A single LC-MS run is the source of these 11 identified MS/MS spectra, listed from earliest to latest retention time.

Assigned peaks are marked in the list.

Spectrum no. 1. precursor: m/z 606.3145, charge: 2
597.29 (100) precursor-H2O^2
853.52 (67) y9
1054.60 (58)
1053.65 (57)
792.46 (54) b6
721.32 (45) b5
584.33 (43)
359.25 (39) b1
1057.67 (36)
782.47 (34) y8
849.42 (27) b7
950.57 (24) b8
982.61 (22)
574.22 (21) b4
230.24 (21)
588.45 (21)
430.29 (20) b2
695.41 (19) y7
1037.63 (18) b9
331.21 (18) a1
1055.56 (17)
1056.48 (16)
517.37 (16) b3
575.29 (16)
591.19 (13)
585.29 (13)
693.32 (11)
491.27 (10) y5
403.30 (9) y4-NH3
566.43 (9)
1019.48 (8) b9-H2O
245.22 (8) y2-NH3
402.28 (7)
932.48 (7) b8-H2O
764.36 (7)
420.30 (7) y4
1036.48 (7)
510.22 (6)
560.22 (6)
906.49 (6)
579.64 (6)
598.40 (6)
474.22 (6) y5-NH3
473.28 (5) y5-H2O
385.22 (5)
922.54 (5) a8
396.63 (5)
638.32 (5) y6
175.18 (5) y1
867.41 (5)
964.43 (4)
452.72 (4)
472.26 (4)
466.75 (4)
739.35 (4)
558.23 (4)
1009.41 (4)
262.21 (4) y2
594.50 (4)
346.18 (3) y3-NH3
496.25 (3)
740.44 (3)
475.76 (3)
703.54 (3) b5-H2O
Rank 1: (+229.16)-EASGFAGTSR, 99%
Precursor error: -0.0 ppm | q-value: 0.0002 | From protein: Store-operated calcium entry-associated regulatory factor (PAPYR_746, A0ABQ8UUC9) | Taxon: Paratrimastix pyriformis | Neutral mass: 1210.614 Da

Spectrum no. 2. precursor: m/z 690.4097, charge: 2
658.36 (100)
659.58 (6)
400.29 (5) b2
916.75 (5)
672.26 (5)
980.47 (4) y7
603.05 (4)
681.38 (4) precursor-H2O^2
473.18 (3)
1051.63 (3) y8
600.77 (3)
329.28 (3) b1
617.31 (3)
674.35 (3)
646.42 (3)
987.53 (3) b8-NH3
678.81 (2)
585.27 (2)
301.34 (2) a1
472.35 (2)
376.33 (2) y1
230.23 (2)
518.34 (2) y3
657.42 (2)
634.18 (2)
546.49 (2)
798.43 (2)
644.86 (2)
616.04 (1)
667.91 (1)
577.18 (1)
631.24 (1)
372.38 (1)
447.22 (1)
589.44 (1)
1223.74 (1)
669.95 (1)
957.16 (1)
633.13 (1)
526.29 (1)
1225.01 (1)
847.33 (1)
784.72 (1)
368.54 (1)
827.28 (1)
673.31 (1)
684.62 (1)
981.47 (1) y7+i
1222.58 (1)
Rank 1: (+229.16)-VAPFM(+15.99)AAAK(+229.16), 90%
Precursor error: +0.0 ppm | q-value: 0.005 | From protein: Cytoplasmic protein (PAPYR_130, A0ABQ8UXS9) | Taxon: Paratrimastix pyriformis | Neutral mass: 1378.805 Da

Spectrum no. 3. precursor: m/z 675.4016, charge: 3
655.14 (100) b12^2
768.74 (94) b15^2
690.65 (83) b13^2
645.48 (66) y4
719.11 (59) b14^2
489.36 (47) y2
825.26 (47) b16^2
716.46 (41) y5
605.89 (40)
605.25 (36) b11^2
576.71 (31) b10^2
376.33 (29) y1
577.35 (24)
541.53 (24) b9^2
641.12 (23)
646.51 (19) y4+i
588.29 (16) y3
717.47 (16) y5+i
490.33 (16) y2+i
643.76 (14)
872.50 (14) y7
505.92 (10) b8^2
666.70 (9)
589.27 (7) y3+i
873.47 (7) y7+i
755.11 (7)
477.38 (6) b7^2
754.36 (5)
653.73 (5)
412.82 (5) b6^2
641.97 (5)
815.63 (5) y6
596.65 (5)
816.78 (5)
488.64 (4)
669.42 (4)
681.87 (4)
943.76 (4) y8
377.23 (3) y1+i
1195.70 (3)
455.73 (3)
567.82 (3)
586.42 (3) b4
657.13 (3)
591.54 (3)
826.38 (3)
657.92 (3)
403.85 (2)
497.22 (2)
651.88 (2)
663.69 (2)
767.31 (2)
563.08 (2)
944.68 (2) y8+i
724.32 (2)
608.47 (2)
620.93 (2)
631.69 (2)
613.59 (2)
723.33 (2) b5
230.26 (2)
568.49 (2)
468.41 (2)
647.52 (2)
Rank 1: (+229.16)-SVIGHTEGAAGVAGVIK(+229.16), 99%
Precursor error: -0.1 ppm | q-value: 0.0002 | From protein: Narbonolide/10-deoxymethynolide synthase PikA1 (PAPYR_8948, A0ABQ8U9J5) | Taxon: Paratrimastix pyriformis | Neutral mass: 2023.183 Da

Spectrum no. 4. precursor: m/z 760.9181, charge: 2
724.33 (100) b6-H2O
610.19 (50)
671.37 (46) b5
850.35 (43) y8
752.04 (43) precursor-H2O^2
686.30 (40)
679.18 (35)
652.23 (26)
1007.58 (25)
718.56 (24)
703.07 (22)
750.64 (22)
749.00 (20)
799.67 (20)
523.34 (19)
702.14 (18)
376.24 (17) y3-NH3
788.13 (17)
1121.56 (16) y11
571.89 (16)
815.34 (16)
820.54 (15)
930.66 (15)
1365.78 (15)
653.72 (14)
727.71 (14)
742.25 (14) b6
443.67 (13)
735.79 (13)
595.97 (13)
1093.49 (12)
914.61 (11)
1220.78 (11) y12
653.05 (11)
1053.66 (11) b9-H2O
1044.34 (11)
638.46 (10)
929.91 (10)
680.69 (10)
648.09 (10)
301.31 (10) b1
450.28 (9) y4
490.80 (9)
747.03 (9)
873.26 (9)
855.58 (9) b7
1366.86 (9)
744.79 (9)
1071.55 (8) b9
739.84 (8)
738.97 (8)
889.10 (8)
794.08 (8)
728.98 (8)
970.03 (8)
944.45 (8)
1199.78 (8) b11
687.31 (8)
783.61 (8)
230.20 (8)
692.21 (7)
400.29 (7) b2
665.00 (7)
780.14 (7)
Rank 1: (+229.16)-AVGVDALSEGAFR, 99%
Precursor error: +1.2 ppm | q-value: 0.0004 | From protein: Uncharacterized protein (PAPYR_3455, A0ABQ8UMM1) | Taxon: Paratrimastix pyriformis | Neutral mass: 1519.822 Da

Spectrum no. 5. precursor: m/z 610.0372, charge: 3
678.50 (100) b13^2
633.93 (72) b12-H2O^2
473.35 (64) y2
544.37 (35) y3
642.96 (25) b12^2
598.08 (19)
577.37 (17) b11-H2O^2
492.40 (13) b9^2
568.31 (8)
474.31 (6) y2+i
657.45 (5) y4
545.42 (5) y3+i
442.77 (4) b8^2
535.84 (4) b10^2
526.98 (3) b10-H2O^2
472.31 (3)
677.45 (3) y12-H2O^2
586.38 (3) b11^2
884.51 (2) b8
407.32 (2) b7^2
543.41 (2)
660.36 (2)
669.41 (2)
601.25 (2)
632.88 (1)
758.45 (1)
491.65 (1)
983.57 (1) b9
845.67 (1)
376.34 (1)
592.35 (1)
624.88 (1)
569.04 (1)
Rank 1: (+229.16)-AVGGEVAAVSTLAPK(+229.16), 99%
Precursor error: +1.4 ppm | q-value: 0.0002 | From protein: 60S ribosomal protein L12-A (PAPYR_9600, A0ABQ8UAS1) | Taxon: Paratrimastix pyriformis | Neutral mass: 1827.090 Da

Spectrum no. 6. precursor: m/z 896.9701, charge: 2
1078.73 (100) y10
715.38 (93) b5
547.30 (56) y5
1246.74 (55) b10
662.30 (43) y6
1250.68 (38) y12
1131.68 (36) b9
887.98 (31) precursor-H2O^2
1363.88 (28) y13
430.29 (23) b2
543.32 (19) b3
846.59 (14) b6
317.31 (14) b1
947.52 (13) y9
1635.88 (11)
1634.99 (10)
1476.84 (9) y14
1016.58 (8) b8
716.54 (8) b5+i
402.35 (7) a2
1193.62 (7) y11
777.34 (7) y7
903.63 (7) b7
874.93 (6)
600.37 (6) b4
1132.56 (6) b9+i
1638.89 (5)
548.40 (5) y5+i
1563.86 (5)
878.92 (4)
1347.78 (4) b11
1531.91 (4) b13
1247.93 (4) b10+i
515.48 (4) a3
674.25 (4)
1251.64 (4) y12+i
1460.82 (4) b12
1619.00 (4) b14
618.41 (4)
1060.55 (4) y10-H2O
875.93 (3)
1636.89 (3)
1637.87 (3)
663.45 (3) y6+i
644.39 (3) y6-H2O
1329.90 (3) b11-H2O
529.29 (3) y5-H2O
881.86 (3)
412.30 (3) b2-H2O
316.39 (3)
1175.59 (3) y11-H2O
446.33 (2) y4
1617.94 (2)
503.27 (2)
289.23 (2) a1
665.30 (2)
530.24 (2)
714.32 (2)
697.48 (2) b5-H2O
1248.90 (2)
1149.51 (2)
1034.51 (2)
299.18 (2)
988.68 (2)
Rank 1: (+229.16)-SIIGDMGLDDTLASR, 99%
Precursor error: +0.9 ppm | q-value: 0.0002 | From protein: Band 7/Mec-2 family protein (PAPYR_6791, A0ABQ8UGX3) | Taxon: Paratrimastix pyriformis | Neutral mass: 1791.926 Da

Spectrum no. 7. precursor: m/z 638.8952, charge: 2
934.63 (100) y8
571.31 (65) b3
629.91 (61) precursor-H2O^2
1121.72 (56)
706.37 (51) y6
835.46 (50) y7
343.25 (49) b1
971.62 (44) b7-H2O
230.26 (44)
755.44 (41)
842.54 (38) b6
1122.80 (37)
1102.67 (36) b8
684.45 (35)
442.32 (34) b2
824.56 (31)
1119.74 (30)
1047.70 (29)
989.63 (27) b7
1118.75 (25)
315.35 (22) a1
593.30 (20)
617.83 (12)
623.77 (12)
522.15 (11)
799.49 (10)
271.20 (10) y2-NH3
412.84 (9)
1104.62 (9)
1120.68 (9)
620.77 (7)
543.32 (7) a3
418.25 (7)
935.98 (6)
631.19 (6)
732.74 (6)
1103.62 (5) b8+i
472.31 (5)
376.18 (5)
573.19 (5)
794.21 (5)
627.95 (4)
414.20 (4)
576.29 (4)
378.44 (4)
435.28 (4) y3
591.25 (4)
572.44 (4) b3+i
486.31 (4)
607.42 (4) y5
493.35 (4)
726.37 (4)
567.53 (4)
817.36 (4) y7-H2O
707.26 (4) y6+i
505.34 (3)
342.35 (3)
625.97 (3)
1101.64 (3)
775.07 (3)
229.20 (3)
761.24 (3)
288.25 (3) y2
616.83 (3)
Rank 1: (+229.16)-LVEVATFLR, 99%
Precursor error: +0.4 ppm | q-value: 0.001 | From protein: cGMP-dependent kinase 9-1 (PAPYR_5239, A0ABQ8UIA7) | Taxon: Paratrimastix pyriformis | Neutral mass: 1275.776 Da

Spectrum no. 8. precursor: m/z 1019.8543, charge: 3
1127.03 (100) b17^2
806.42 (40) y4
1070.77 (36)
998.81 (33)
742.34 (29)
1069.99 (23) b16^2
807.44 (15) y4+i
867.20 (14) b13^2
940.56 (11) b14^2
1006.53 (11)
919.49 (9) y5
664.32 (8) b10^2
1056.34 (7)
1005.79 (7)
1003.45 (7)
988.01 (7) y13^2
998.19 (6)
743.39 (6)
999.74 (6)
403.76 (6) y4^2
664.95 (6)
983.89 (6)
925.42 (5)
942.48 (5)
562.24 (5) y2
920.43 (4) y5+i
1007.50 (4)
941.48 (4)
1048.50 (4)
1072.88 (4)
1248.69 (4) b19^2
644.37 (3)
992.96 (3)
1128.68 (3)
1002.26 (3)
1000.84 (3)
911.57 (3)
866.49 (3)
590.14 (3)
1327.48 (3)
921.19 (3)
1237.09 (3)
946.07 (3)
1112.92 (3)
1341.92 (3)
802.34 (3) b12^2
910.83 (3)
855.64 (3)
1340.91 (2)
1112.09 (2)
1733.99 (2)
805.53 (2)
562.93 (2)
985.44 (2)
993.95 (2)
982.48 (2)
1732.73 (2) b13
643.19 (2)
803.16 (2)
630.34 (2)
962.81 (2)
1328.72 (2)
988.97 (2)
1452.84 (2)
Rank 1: (+229.16)-VTVRPTEAEDFEEFMQLPM(+15.99)WK(+229.16), 99%
Precursor error: +0.6 ppm | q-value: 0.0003 | From protein: Narbonolide/10-deoxymethynolide synthase PikA1 (PAPYR_8948, A0ABQ8U9J5) | Taxon: Paratrimastix pyriformis | Neutral mass: 3056.541 Da

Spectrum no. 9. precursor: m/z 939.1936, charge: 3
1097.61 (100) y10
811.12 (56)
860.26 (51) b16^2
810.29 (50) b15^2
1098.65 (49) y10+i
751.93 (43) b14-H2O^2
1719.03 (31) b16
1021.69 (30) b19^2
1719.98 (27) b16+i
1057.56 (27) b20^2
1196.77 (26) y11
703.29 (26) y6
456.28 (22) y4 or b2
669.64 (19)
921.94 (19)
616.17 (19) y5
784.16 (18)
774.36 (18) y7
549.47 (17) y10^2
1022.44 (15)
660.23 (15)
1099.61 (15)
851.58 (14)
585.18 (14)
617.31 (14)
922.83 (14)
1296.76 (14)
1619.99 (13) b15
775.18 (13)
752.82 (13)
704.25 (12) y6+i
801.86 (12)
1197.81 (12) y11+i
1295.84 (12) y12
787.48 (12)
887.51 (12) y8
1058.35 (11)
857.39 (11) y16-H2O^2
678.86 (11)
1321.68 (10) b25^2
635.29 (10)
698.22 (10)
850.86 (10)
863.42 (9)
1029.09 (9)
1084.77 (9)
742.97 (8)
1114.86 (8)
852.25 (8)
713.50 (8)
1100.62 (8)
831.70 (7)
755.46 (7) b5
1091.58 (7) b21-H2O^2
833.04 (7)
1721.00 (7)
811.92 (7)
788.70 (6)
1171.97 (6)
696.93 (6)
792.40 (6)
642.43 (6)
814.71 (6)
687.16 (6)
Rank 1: (+229.16)-LLEIGGGTGGTTSFVVPLLASC(+57.02)PALR, 90%
Precursor error: +2.6 ppm | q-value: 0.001 | From protein: Narbonolide/10-deoxymethynolide synthase PikA1 (PAPYR_8948, A0ABQ8U9J5) | Taxon: Paratrimastix pyriformis | Neutral mass: 2814.559 Da

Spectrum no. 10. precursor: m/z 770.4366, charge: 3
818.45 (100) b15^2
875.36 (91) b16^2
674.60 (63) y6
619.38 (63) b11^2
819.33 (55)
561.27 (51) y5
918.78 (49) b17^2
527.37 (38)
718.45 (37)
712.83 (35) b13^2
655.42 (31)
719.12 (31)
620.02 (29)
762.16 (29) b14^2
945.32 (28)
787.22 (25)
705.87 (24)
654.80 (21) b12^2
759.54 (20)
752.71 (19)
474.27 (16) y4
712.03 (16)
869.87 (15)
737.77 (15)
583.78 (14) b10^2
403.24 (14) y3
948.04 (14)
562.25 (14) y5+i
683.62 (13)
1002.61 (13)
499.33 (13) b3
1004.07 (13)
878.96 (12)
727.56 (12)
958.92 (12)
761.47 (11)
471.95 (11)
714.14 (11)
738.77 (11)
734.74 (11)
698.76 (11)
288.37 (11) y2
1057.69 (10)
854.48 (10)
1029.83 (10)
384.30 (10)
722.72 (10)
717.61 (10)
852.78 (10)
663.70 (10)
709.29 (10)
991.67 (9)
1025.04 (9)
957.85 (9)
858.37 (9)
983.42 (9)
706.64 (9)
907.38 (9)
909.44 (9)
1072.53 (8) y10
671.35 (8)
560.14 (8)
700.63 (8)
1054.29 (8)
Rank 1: (+229.16)-LGVPEADAALAADVLISADLR, 90%
Precursor error: +1.7 ppm | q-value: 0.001 | From protein: Malate dehydrogenase (PAPYR_213, A0ABQ8UWY7) | Taxon: Paratrimastix pyriformis | Neutral mass: 2308.288 Da

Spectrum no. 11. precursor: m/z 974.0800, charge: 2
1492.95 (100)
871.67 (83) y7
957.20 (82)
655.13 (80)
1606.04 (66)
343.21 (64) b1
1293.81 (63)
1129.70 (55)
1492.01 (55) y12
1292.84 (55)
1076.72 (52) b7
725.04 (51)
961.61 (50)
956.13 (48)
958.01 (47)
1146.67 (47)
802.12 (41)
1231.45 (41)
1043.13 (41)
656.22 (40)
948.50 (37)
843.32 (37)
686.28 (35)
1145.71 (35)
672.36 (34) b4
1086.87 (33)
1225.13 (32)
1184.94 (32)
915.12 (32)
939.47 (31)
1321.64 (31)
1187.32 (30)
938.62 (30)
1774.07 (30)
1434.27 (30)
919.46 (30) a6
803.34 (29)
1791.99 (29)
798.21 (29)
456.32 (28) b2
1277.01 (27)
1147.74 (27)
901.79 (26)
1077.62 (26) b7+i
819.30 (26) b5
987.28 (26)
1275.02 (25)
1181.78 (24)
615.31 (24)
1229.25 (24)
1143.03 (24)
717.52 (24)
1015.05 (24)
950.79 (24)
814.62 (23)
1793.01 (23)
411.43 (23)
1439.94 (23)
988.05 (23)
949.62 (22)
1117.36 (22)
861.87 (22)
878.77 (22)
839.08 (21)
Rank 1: (+229.16)-LISEFQEFPIILIR, 90%
Precursor error: +0.6 ppm | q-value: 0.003 | From protein: Spindle assembly abnormal protein 6 (PAPYR_1052, A0ABQ8UTF6) | Taxon: Paratrimastix pyriformis | Neutral mass: 1946.145 Da

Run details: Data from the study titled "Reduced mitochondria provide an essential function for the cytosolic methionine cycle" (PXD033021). Taxonomy: Paratrimastix pyriformis. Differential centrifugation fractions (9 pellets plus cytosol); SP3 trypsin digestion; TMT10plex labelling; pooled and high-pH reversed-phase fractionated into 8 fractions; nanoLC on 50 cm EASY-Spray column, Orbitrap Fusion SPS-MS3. Experimental condition: material: cells; tmt channels: differential centrifugation subcellular fractions (LOPIT). The enzyme used for digestion was trypsin. The mass spectrometer used was Orbitrap Fusion, with CID as the fragmentation method. MS2 resolution: low (0.5 m/z tolerance).